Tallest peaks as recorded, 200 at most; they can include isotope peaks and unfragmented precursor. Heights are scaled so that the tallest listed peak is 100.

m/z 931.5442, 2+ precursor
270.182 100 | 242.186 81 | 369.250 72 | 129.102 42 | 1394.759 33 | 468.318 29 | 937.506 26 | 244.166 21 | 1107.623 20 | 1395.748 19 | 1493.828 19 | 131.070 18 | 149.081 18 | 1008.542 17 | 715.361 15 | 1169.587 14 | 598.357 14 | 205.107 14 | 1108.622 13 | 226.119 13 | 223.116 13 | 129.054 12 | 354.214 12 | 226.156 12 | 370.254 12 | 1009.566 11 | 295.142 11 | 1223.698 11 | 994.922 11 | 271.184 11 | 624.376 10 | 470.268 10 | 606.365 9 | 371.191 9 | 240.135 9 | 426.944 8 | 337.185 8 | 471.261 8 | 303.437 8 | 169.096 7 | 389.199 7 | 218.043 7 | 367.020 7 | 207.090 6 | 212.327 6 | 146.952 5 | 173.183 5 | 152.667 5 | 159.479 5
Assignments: a1 = 129.10; PQ internal = 226.12; y2-H2O = 226.16; a2 = 242.19; y2 = 244.17; b2 = 270.18; b2 M+1 = 271.18; PQK internal = 354.21; b3 = 369.25; b3 M+1 = 370.25; b4 = 468.32; y4 = 470.27; y5 = 598.36; b6-H2O = 624.38; y9 = 937.51; y10 = 1008.54; y11 = 1107.62; y11 M+1 = 1108.62; y14 = 1394.76; y15 = 1493.83
Matches:
1. [Carbamidomethyl]-VLVVSSIVAGGPQKPEPK, 0.70
2. anything else, 0.30
Observed mass: 1861.074 Da

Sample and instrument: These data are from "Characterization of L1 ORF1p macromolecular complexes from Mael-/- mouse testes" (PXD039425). The sample is from Mus musculus. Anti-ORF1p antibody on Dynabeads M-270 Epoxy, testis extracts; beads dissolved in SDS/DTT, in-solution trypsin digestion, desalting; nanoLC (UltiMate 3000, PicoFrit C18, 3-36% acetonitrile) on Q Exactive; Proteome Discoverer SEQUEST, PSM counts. The sample: strain: C57BL/6; material: testis extract; genotype: Mael knockout; time: 3 months of age; treatment: anti-ORF1p immunoprecipitation; extract: 300 mM KCl wash; rnase treatment: none. Cleavage enzyme: trypsin. Tandem mass spectra were obtained on Q Exactive by means of HCD fragmentation.